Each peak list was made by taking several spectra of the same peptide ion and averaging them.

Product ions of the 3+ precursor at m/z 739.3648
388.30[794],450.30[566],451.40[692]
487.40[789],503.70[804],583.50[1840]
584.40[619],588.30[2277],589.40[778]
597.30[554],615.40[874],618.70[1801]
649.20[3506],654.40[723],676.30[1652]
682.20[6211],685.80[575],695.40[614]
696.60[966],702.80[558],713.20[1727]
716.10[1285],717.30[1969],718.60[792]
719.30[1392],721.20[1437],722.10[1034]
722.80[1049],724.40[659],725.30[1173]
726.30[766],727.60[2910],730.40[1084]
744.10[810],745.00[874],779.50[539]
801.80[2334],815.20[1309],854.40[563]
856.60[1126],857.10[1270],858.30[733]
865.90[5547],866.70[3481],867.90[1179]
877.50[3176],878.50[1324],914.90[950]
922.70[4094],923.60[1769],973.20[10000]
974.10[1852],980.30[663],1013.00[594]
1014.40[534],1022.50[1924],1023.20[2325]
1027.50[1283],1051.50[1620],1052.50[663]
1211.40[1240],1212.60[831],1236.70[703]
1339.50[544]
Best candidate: ATVTLEDHLAC(cam)KC(cam)ETVAAAR (secure, 99%)
Modified residues: carbamidomethylation on C11 and carbamidomethylation on C13 | Monoisotopic mass: 2215.0725 Da | Matched intensity: 54% | Source protein: Platelet-derived growth factor subunit B (PDGFB, P01127)
Peak annotations:
388.30 y4+
487.40 y5+
583.50 y10++
588.30 y6+
589.40 y6+ iso1
615.40 b6+ or y16+++
618.70 y11++
649.20 y17+++
682.20 y18+++
717.30 y7+
730.40 b7+
744.10 y13++
801.80 y14++
815.20 b14++
877.50 y8+
878.50 y8+ iso1
914.90 b16++
922.70 y16++
973.20 y17++
980.30 b9+
1022.50 y18++
1051.50 b10+
1052.50 b10+ iso1
1211.40 b11+
1212.60 b11+ iso1
1236.70 y11+
1339.50 b12+

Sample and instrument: The material is from Homo sapiens. Fragmentation | CID. The fragment scans are low resolution (about ±0.5 m/z).